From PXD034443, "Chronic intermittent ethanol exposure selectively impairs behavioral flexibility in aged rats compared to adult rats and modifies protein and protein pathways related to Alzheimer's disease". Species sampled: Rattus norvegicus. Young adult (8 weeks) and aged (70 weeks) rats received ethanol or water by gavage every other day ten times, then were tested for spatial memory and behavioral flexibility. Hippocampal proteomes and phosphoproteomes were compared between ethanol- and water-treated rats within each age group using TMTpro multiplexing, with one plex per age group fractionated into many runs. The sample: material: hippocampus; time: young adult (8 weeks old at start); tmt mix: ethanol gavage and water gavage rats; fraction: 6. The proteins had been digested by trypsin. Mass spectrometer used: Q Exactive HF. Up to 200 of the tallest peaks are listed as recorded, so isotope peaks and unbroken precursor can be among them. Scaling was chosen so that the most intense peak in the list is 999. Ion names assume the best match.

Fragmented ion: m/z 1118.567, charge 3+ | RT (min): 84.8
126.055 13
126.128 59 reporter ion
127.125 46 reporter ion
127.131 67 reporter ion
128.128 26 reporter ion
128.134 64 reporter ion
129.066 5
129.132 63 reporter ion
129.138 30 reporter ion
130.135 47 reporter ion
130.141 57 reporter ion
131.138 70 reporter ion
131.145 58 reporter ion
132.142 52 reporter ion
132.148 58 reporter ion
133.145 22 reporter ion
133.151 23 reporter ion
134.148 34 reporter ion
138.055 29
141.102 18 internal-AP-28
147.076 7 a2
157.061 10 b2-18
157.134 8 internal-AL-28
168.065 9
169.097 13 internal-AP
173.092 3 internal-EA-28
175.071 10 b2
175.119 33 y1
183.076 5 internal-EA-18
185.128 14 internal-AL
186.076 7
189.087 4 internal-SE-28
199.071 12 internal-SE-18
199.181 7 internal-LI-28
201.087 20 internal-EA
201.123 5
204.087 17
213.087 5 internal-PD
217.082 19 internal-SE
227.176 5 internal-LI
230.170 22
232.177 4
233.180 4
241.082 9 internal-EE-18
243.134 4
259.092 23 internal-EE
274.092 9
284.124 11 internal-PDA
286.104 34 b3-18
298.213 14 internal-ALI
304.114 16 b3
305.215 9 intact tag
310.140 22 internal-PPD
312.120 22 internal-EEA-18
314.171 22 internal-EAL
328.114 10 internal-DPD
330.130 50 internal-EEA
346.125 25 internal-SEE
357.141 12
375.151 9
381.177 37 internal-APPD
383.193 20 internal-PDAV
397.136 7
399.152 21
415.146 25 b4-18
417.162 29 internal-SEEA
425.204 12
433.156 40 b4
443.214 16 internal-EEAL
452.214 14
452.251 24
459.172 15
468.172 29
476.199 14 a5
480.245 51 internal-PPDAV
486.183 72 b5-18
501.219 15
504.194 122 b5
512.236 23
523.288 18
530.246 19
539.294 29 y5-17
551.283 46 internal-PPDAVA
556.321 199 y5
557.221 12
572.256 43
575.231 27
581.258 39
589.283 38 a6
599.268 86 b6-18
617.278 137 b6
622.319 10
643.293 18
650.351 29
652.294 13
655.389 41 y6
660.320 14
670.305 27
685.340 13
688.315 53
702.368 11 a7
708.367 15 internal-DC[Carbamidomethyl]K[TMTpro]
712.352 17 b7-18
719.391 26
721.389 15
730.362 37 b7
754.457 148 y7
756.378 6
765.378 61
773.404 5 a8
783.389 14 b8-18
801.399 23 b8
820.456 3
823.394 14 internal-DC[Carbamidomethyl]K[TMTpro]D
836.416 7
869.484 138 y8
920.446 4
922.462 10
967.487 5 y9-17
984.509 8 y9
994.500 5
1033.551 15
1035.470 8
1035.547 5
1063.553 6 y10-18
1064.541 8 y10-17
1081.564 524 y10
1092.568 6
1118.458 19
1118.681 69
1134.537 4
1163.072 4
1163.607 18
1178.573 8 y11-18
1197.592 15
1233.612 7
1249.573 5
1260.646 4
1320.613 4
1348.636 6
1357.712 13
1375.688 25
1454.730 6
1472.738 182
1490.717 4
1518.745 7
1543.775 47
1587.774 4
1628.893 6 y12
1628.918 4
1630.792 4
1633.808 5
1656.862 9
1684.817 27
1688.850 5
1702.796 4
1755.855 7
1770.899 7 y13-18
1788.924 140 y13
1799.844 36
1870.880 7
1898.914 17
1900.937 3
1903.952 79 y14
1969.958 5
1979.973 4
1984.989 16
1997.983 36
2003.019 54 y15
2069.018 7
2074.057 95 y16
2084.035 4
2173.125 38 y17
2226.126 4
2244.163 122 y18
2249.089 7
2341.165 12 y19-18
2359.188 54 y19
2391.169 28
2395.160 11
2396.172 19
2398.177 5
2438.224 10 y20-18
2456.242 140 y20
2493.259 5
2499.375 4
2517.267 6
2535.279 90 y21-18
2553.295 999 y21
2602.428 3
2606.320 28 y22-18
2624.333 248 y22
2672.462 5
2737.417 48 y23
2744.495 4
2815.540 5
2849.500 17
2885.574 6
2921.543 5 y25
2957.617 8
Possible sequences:
1. SSEEALIAPPDAVAVDC[Carbamidomethyl]K[TMTpro]DPDDVVPVGQR | 98%
PTMs: carbamidomethylation on C17 and a TMTpro tag on K18
Formula: C137[13C]7H234N36[15N]2O51S
Theoretical neutral mass: 3352.6781 Da
Intensity explained: 77%
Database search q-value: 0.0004
Species: Rattus norvegicus